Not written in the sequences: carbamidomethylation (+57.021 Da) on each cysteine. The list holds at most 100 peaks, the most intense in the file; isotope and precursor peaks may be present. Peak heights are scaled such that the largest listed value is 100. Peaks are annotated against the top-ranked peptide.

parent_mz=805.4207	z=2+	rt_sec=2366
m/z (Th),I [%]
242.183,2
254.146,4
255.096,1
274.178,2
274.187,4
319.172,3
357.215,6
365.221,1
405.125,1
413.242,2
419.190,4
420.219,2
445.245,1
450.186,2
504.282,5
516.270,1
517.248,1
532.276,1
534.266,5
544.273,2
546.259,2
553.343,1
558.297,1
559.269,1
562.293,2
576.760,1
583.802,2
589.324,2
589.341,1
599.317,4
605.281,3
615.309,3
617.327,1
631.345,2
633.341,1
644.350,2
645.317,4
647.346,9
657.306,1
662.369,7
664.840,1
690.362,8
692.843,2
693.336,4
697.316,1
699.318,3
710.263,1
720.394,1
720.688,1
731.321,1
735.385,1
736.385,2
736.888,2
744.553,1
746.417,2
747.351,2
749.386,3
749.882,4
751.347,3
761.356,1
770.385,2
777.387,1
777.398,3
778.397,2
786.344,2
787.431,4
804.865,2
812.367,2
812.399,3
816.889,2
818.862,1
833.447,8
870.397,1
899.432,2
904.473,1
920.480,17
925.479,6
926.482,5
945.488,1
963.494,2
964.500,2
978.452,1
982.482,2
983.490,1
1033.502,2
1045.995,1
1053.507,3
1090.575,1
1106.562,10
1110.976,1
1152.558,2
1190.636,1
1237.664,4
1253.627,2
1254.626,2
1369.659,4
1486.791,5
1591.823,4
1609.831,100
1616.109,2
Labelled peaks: 319.17 = y3 +SGR | 420.22 = y4 +T | 534.27 = y5 +N | 647.35 = y6 +L | 746.42 = y7 +V | 833.45 = y8 +S | 920.48 = y9 +S | 1106.56 = y10 +W | 1253.63 = y11 +F | 357.22 = b3 +LKD | 504.28 = b4 +F | 690.36 = b5 +W | 777.40 = b6 +S | 963.49 = b8 +SV | 945.49 = b8-H2O | 662.37 = a5 | 1609.83 = precursor | 778.40 = b6 isotope | 964.50 = b8 isotope | 1254.63 = y11 isotope
Likeliest peptide: LKDFWSSVLNTSGR (confident, 99%)
Modifications: none | Molecular formula: C72H112N20O22 | Monoisotopic mass: 1608.8260 Da | Mass error: +0.5 ppm | Intensity explained: 53% | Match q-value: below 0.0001 | Protein's organism: Caulobacter vibrioides | Observed mass: 1608.827 Da | Residues whose order the peaks leave open: L1-D3, S12-R14

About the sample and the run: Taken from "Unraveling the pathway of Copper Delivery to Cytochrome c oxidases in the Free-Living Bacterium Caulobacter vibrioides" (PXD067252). Source species: Caulobacter vibrioides NA1000. Recorded for this sample: strain: NA1000; material: whole cells. Digestion was done with trypsin. MS used: timsTOF Pro.